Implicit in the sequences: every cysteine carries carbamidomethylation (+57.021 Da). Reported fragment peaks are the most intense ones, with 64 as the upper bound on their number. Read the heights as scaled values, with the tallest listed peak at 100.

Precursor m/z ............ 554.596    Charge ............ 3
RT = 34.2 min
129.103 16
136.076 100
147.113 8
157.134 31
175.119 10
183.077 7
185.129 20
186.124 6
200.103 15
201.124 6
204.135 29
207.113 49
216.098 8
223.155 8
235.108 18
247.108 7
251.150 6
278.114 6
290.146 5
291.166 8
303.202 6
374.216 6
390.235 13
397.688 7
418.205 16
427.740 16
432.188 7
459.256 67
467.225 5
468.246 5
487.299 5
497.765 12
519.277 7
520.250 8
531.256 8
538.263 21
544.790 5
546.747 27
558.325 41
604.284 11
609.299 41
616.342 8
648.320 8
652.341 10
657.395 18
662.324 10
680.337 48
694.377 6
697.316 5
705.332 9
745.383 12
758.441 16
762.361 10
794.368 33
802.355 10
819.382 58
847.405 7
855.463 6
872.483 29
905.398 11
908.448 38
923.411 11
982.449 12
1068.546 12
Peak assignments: Y immonium (136.076); y8 (819.382); b7 (680.337); b6 (609.299); y2 (204.135); b5 (538.263); y1-18 (129.103); y4 (390.235); y9 (982.449); y8-17 (802.355); y7 (762.361); a7 (652.341); b7-18 (662.324); a2 (223.155); b5-18 (520.250); y1 (147.113); y6 (648.320); y5 (519.277); y3 (303.202); b2 (251.150); y2-18 (186.124); y14-18^2 (697.316); b4 (467.225)
Peptide matches:
  HIDTAAAYGNEESVGK (99%)
Formula: C70H108N20O27
Monoisotopic mass: 1660.7693 Da
Matched intensity: 41%
Residues the ladder does not order: H1-I2, D3-T4
Likely interfering peptide: AYNTVVPASGK, charge 2, m/z 553.80; its peaks: b2 (235.108); y3 (291.166); y5 (459.256); y6 (558.325); y7 (657.395); b7 (745.383); y8 (758.441); y9 (872.483)

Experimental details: The protease used was trypsin. Spectrometer: Q Exactive HF.